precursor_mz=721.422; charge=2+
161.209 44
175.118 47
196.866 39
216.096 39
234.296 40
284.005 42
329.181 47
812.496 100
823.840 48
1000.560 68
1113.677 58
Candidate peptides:
1) NTLLSTPAVSAVIR | 0.90
Chemical formula: C63H112N18O20 | Theoretical neutral mass: 1440.8300 Da | Bonds covered: 5 of 13 | Measured neutral mass: 1440.829 Da
Assignments:
mz,ion
175.118,y1
812.496,y8
1000.560,y10
1113.677,y11
216.096,b2
329.181,b3

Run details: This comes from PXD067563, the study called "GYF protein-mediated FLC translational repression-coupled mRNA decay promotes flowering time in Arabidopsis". The sample under study is from Arabidopsis thaliana. Conditions of this sample: material: seedlings; time: 1 week old; genotype: gyf-1 complemented with pGYF1-GYF1-GFP; treatment: GFP-Trap pull-down; extract: GFP-Trap immunoprecipitate, on-bead digest. The digestion used trypsin. The measurements used Orbitrap Eclipse as the mass spectrometer and HCD for fragmentation.